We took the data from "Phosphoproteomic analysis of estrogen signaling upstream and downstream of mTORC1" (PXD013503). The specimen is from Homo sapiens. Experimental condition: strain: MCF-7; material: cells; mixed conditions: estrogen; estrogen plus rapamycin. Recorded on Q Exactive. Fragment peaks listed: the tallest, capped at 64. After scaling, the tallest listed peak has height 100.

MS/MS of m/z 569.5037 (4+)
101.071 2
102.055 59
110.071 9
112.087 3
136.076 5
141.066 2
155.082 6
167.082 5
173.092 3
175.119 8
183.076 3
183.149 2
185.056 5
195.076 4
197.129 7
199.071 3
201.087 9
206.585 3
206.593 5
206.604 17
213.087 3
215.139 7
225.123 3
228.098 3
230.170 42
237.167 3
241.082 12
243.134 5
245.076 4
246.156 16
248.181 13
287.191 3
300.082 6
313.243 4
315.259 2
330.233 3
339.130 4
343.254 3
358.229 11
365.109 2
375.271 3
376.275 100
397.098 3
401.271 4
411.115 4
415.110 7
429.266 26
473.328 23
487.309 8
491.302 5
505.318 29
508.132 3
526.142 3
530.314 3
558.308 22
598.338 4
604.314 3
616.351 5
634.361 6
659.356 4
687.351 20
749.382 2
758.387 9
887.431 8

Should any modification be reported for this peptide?
Yes. Present: a TMT 6/10/11-plex tag on the N-terminus, phosphorylation on S11 and a TMT 6/10/11-plex tag on K16.

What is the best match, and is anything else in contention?
* [TMT6plex]-GAAEEAELEDS[Phospho]DDEEK[TMT6plex], 0.99

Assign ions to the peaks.
imm(E) at 102.06, AE-CO internal at 173.09, AE-H2O internal at 183.08, AE internal at 201.09, EL-CO internal at 215.14, EL-H2O internal at 225.12, tag ion at 230.17, EL internal at 243.13, ED internal at 245.08, b1 at 287.19, a2 at 330.23, b2 at 358.23, y1 at 376.28, a3 at 401.27, b3 at 429.27, y2-H2O at 487.31, y2 at 505.32, a4 at 530.31, b4 at 558.31, y3-H2O at 616.35, y3 at 634.36, a5 at 659.36, b5 at 687.35, y4 at 749.38, b6 at 758.39, b7 at 887.43

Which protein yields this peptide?
Tuftelin-interacting protein 11 (TFIP11, Q9UBB9), residues 88 to 103.

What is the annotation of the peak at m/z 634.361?
The peak at m/z 634.361 is assigned to y3, which represents the last 3 residues (EEK), charge 1+.